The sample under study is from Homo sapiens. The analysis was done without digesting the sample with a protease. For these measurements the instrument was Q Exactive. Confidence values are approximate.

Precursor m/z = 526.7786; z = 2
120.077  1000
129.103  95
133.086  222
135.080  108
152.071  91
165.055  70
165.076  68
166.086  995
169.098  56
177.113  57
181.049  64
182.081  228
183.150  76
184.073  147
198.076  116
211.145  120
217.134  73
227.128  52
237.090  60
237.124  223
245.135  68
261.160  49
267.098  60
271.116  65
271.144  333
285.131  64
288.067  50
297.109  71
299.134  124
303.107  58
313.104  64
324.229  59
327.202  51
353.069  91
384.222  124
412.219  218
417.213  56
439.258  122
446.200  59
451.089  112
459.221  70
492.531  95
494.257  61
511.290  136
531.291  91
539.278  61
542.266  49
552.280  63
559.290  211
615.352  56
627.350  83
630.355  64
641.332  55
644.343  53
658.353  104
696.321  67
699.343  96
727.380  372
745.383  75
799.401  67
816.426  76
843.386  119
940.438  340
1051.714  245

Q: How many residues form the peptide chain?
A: Peptide length = 10 residues.

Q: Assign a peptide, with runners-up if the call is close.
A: FPSNLVSAAF
Est. probability: 99%

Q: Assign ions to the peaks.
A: y1+ 166.09, y2+ 237.12, y5+ 494.26, b4+ 446.20, b5+ 559.29, b6+ 658.35, b7+ 745.38, b8+ 816.43, b5-NH3+ 542.27, b6-NH3+ 641.33, b7-H2O+ 727.38, b8-NH3+ 799.40, a2+ 217.13, a5+ 531.29, a6+ 630.36, internal PSN 299.13, internal NLV 327.20, internal PSNL 412.22, internal PSNLV 511.29

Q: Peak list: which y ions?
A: y1, y2 and y5.

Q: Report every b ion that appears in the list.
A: b4, b5, b6, b7 and b8.

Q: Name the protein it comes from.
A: Neutral amino acid transporter B(0) (SLC1A5, Q15758), residues 192 to 201.

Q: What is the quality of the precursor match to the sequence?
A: Expected m/z 526.7742; deviation +8.4 ppm.